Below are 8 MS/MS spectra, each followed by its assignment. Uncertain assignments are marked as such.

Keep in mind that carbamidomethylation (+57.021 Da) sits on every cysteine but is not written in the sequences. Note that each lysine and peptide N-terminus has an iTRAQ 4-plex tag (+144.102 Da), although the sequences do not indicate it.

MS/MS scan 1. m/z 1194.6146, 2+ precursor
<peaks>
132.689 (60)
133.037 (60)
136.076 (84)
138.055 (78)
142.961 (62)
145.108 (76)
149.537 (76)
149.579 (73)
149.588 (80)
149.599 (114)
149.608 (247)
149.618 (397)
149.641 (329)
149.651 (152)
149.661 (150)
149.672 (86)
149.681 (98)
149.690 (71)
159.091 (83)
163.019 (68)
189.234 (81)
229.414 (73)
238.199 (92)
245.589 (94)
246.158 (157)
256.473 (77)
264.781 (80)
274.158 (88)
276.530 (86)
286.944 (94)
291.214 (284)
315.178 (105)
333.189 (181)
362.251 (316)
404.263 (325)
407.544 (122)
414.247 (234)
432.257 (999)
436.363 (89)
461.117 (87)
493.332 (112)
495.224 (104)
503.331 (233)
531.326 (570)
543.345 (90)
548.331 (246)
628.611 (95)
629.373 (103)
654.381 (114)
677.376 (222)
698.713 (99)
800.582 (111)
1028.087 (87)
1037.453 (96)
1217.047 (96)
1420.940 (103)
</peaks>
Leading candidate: TSVVVGTWNQEEHVEWAK as its M+1 isotope
Confidence: 0.90
Also possible: none found
Bonds covered: 8 of 17; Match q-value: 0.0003; Order not shown by the fragments: V5-V14
Matched peaks:
m/z 291.214: y1
m/z 362.251: y2
m/z 548.331: y3
m/z 677.376: y4
m/z 246.158: b1
m/z 333.189: b2
m/z 432.257: b3
m/z 531.326: b4
m/z 315.178: b2-H2O
m/z 414.247: b3-H2O
m/z 404.263: a3
m/z 503.331: a4
m/z 159.091: W immonium
m/z 145.108: tag ion

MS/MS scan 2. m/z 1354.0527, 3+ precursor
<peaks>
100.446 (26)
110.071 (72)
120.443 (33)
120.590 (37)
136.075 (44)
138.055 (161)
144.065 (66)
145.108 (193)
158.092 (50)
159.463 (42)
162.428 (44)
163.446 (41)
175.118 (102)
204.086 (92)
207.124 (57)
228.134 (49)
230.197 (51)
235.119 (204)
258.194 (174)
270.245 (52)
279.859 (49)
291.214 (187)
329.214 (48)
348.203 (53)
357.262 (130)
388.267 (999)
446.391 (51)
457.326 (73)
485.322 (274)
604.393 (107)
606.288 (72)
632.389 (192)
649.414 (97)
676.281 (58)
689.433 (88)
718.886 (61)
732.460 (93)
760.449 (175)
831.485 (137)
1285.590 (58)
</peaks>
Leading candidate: LVQFQAPHLEEPHLGLESGVGGGVVDLNAFDSTLPK as its M+1 isotope
Confidence: 0.85
Also possible: none found
Bonds covered: 10 of 35; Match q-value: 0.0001; Order not shown by the fragments: P7-E11, P12-D31, S32-L34
Matched peaks:
m/z 291.214: y1
m/z 388.267: y2
m/z 689.433: y5
m/z 258.194: b1
m/z 357.262: b2
m/z 485.322: b3
m/z 632.389: b4
m/z 760.449: b5
m/z 831.485: b6
m/z 718.886: b11++
m/z 230.197: a1
m/z 457.326: a3
m/z 604.393: a4
m/z 207.124: int. PH-CO
m/z 228.134: int. VQ
m/z 235.119: int. PH
m/z 348.203: int. PHL
m/z 606.288: int. PHLEE
m/z 110.071: H immonium
m/z 145.108: tag ion

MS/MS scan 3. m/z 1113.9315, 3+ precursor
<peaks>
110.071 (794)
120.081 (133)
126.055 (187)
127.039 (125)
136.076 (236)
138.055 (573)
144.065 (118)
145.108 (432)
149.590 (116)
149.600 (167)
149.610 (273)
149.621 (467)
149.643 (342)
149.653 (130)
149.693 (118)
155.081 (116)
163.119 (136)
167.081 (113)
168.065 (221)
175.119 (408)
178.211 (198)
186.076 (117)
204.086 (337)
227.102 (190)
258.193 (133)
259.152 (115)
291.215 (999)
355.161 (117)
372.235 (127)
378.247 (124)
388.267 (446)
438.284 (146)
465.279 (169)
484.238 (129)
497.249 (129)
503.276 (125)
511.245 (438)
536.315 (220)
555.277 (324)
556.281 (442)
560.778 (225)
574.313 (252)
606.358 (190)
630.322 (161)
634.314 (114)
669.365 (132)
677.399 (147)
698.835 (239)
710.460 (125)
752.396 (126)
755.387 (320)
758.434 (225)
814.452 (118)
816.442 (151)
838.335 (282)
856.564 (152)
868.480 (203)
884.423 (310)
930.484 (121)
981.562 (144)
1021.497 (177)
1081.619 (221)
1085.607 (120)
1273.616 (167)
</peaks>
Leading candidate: LLSHCLLVTLASHHPADFTPAVHASLDK as its M+1 isotope
Confidence: 0.90
Also possible: none found
Bonds covered: 8 of 27; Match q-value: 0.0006; Order not shown by the fragments: L2-L6, V8-T19, P20-V22, S25-D27
Matched peaks:
m/z 291.215: y1
m/z 606.358: y4
m/z 677.399: y5
m/z 814.452: y6
m/z 1081.619: y9
m/z 258.193: b1
m/z 868.480: b6
m/z 981.562: b7
m/z 110.071: H immonium
m/z 120.081: F immonium
m/z 145.108: tag ion

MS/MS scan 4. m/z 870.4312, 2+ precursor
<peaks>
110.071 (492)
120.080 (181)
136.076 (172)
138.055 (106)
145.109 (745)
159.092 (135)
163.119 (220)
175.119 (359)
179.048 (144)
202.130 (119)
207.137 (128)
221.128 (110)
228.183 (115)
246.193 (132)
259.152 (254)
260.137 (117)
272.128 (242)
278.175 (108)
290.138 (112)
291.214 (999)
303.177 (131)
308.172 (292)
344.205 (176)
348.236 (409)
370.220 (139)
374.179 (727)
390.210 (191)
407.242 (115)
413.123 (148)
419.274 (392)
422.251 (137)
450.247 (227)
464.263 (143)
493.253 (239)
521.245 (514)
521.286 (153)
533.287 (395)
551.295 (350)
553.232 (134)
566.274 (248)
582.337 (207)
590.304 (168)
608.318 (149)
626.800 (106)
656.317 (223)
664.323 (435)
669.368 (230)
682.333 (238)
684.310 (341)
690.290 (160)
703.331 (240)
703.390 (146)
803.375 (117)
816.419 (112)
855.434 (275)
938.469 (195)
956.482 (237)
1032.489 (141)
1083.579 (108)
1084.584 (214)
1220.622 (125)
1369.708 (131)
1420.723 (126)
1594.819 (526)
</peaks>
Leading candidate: NDFYVTGESYAGK as its M+1 isotope
Confidence: 0.99
Also possible: none found
Bonds covered: 11 of 12; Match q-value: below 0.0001; Order not shown by the fragments: G7-E8
Matched peaks:
m/z 291.214: y1
m/z 348.236: y2
m/z 419.274: y3
m/z 582.337: y4
m/z 669.368: y5
m/z 855.434: y7
m/z 956.482: y8
m/z 259.152: b1
m/z 374.179: b2
m/z 521.245: b3
m/z 684.310: b4
m/z 938.469: y8-H2O
m/z 493.253: a3
m/z 656.317: a4
m/z 120.080: F immonium
m/z 136.076: Y immonium
m/z 145.109: tag ion

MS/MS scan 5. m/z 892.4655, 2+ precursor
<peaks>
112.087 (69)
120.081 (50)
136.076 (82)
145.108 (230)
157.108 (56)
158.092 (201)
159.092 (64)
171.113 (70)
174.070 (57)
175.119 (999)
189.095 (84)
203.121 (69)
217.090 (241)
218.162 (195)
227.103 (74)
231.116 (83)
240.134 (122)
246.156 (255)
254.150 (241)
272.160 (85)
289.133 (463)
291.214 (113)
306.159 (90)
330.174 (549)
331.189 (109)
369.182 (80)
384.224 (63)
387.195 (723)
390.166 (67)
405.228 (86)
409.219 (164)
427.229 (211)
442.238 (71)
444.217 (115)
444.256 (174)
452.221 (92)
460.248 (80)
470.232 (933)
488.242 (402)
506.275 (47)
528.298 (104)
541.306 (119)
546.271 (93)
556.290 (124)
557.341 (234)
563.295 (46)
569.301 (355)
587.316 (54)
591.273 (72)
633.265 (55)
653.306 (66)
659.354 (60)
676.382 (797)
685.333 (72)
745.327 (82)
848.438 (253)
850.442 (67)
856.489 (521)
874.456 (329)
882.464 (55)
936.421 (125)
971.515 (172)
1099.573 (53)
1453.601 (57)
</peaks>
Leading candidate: TYFEQN(+0.98)GLELPTAR
Confidence: 0.90
Also possible: none found
Bonds covered: 9 of 13; Order not shown by the fragments: G7-E9, P11-A13
Matched peaks:
m/z 175.119: y1
m/z 444.256: y4
m/z 557.341: y5
m/z 856.489: y8
m/z 971.515: y9
m/z 1099.573: y10
m/z 246.156: b1
m/z 409.219: b2
m/z 556.290: b3
m/z 685.333: b4
m/z 157.108: y1-H2O
m/z 158.092: y1-NH3
m/z 330.174: y3-NH3
m/z 427.229: y4-NH3
m/z 218.162: a1
m/z 528.298: a3
m/z 112.087: R-NH3 immonium
m/z 120.081: F immonium
m/z 136.076: Y immonium
m/z 145.108: tag ion

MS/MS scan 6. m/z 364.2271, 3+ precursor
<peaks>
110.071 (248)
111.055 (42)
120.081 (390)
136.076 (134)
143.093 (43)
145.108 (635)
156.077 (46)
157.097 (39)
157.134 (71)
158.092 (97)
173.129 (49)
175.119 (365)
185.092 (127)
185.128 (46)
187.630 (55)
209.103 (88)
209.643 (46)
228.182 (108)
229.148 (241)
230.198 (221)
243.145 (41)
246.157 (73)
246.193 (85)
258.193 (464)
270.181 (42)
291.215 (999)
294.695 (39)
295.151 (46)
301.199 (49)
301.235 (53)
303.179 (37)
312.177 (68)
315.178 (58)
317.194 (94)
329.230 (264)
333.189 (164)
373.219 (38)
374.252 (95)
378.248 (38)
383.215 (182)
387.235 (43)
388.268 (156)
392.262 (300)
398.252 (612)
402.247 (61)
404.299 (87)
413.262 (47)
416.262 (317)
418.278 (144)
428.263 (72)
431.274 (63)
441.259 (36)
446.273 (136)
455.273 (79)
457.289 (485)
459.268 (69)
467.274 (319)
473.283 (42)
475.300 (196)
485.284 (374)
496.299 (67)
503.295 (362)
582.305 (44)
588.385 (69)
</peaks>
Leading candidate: LASSLT(-18.01)TK
Confidence: 0.80
Also possible: LASSLTT(-18.01)K, 0.05
The peaks do not settle the modification site.
Matched peaks under the best match:
m/z 291.215: y1
m/z 392.262: y2
m/z 475.300: y3
m/z 588.385: y4
m/z 294.695: y4++
m/z 258.193: b1
m/z 329.230: b2
m/z 416.262: b3
m/z 503.295: b4
m/z 374.252: y2-H2O
m/z 187.630: y2-H2O++
m/z 457.289: y3-H2O
m/z 229.148: y3-H2O++
m/z 398.252: b3-H2O
m/z 485.284: b4-H2O
m/z 230.198: a1
m/z 301.235: a2
m/z 388.268: a3
m/z 157.097: int. T(-18.01)T-CO
m/z 185.092: int. T(-18.01)T
m/z 145.108: tag ion

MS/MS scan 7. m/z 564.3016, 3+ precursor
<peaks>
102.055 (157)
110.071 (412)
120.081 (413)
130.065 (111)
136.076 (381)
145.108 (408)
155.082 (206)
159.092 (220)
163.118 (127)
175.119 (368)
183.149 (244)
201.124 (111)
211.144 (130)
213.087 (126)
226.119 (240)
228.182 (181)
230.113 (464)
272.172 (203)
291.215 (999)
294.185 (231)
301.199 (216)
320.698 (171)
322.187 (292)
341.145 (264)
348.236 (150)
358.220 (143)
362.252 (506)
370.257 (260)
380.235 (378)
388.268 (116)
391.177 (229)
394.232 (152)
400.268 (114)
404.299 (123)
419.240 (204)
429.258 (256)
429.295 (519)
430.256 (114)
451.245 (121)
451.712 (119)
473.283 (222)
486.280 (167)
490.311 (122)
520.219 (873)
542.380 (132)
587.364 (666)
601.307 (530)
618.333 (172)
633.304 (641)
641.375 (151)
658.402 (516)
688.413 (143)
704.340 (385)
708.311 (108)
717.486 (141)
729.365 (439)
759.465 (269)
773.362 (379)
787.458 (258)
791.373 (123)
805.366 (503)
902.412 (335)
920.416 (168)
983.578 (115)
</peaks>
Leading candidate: ERLPFPPCEPFR as its M+2 isotope
Confidence: 0.90
Also possible: none found
Bonds covered: 9 of 11; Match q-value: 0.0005; Order not shown by the fragments: E1-R2, C8-E9
Matched peaks:
m/z 175.119: y1
m/z 322.187: y2
m/z 419.240: y3
m/z 708.311: y5
m/z 805.366: y6
m/z 902.412: y7
m/z 451.712: y7++
m/z 430.256: b2
m/z 272.172: b3++
m/z 320.698: b4++
m/z 787.458: b5
m/z 394.232: b5++
m/z 759.465: a5
m/z 102.055: E immonium
m/z 120.081: F immonium
m/z 145.108: tag ion

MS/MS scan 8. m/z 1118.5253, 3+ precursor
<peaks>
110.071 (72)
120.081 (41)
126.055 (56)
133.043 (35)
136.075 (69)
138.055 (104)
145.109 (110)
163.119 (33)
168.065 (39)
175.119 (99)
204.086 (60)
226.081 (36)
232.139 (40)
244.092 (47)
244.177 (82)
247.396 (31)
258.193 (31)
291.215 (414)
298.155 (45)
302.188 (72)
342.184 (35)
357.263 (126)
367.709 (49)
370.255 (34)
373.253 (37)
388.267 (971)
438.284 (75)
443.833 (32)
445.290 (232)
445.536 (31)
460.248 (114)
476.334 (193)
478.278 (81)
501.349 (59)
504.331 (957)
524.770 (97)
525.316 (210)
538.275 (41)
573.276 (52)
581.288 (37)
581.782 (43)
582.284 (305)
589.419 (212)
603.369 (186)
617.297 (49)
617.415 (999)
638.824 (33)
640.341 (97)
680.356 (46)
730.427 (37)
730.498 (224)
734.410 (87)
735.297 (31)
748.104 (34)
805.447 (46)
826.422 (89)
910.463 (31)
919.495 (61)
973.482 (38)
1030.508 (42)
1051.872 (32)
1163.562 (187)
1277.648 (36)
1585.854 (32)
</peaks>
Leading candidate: KADMANEDLLSDGTNENESGFWDSFK as its M+1 isotope
Confidence: 0.90
Also possible: none found
Bonds covered: 14 of 25; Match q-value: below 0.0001; Order not shown by the fragments: K1-D3, L10-S19
Matched peaks:
m/z 291.215: y1
m/z 438.284: y2
m/z 525.316: y3
m/z 640.341: y4
m/z 826.422: y5
m/z 973.482: y6
m/z 1030.508: y7
m/z 603.369: b3
m/z 302.188: b3++
m/z 734.410: b4
m/z 367.709: b4++
m/z 805.447: b5
m/z 919.495: b6
m/z 460.248: b6++
m/z 524.770: b7++
m/z 1163.562: b8
m/z 582.284: b8++
m/z 638.824: b9++
m/z 573.276: b8-H2O++
m/z 120.081: F immonium
m/z 145.109: tag ion

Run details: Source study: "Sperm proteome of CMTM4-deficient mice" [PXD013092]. Source species: Mus musculus. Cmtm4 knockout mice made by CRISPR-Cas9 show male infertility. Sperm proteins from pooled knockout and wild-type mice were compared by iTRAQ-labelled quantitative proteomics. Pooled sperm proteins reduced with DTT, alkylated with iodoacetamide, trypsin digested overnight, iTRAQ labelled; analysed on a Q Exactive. Conditions of this sample: material: sperm; itraq mix: Cmtm4 knockout and wild type. Enzyme used for proteolysis: trypsin. Instrument = Q Exactive.